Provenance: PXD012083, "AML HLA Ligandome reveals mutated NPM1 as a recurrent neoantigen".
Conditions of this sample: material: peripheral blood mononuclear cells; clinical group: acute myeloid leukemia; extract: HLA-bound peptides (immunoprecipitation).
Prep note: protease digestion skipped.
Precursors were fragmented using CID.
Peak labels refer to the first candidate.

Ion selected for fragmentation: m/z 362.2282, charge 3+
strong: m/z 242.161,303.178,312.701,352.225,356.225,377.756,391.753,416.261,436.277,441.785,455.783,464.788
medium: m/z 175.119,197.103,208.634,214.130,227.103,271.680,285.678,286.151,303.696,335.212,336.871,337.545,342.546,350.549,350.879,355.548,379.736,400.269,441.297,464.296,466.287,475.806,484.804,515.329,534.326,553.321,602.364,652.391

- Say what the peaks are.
  175.119 y1 | 303.178 y2 | 416.261 y3 | 208.634 y3++ | 515.329 y4 | 602.364 y5 | 379.736 y6++ | 436.277 y7++ | 214.130 b2 | 242.161 b4++ | 285.678 b5++ | 335.212 b6++ | 391.753 b7++ | 455.783 b8++ | 286.151 y2-NH3 | 197.103 b2-NH3 | 466.287 b4-NH3 | 553.321 b5-NH3 | 652.391 b6-NH3 | 356.225 prec-H2O+++

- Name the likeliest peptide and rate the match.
  GRLRSVIQR 99%

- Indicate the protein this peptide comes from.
  Patatin-like phospholipase domain-containing protein 6 (PNPLA6, Q8IY17), residues 672 to 680.

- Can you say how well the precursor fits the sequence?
  The calculated m/z equals 362.2281; accordingly, the error equals +0.2 ppm.

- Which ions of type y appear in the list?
  y1, y2, y3, y4, y5, y6 and y7.